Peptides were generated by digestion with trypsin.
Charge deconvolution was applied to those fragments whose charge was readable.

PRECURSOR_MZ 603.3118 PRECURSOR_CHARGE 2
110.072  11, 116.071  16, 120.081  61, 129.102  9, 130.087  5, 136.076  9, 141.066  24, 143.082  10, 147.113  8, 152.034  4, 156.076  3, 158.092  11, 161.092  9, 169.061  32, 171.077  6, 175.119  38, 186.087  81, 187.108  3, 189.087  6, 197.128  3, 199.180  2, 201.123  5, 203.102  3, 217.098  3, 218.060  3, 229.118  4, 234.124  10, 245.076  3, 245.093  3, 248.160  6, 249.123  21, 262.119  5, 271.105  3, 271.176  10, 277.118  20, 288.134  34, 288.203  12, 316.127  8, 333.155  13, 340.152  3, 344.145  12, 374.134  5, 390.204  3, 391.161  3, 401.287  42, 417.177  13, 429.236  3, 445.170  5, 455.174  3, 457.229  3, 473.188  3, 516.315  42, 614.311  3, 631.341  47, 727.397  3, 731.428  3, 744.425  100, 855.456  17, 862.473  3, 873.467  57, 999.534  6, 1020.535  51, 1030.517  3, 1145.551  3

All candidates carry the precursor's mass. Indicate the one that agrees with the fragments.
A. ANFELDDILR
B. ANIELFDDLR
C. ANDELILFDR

Answer: A
The b and y ions that match come to 10 for A, 4 for B and 3 for C.

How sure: 99%
Labelled peaks: y1 = 175.119, y2 = 288.203, y3 = 401.287, y4 = 516.315, y5 = 631.341, y6 = 744.425, y7 = 873.467, y8 = 1020.535, b2 = 186.087, b3 = 333.155, y2-NH3 = 271.176, y5-NH3 = 614.311, y6-NH3 = 727.397, y7-H2O = 855.456, b2-NH3 = 169.061, b3-NH3 = 316.127, b4-NH3 = 445.170, a2 = 158.092, internal-LD-CO = 201.123, internal-LD = 229.118, internal-NF-CO = 234.124, internal-FE-CO = 249.123, internal-NF = 262.119, internal-FE = 277.118, internal-LDD = 344.145, internal-FEL = 390.204, internal-NFE = 391.161, internal-LDDI = 457.229, internal-ELDD = 473.188, imm(F) = 120.081